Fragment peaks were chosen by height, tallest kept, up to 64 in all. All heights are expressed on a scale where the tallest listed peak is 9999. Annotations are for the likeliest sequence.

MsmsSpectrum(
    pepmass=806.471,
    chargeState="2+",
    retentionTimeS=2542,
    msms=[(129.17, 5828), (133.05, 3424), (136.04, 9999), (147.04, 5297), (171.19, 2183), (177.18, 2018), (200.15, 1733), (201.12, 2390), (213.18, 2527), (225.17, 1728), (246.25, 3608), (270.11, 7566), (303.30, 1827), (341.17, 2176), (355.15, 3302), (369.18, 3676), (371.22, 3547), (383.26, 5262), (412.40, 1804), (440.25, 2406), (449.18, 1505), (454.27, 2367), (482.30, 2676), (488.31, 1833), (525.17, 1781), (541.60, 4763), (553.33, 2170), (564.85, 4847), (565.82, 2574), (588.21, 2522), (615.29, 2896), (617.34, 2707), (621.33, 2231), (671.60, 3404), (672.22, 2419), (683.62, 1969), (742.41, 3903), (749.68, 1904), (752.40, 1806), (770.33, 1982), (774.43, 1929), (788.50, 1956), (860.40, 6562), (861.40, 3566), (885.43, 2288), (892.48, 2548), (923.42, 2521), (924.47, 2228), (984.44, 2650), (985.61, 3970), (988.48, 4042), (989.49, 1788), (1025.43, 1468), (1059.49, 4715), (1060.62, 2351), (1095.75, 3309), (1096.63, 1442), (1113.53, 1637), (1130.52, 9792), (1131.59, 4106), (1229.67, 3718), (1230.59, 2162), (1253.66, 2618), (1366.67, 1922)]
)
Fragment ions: y11 = 1130.52, b3 = 270.11, y8 = 860.40, y1 = 147.04, b4 = 383.26, y10 = 1059.49, y11 M+1 = 1131.59, y9 = 988.48, y12 = 1229.67, y2 = 246.25, y8 M+1 = 861.40, y12 2+ = 615.29, y5 = 617.34, b5 = 482.30, b13 = 1253.66, a5 = 454.27, y10 M+1 = 1060.62, b2 = 171.19, y3-H2O = 341.17, b6 = 553.33, y12 M+1 = 1230.59, b14 = 1366.67, y4 = 488.31, b8 = 752.40, y9 M+1 = 989.49, y11-NH3 = 1113.53
First choice: IGVLVAAKGADEELVK
Assignment confidence: secure
Molecular formula: C72H126N18O23
Order not shown by the fragments: I1-G2, G9-D11

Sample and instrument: Proteolysis was carried out with trypsin. Instrument and fragmentation method: Orbitrap Fusion, HCD. The fragment scans are low resolution (about ±0.5 m/z).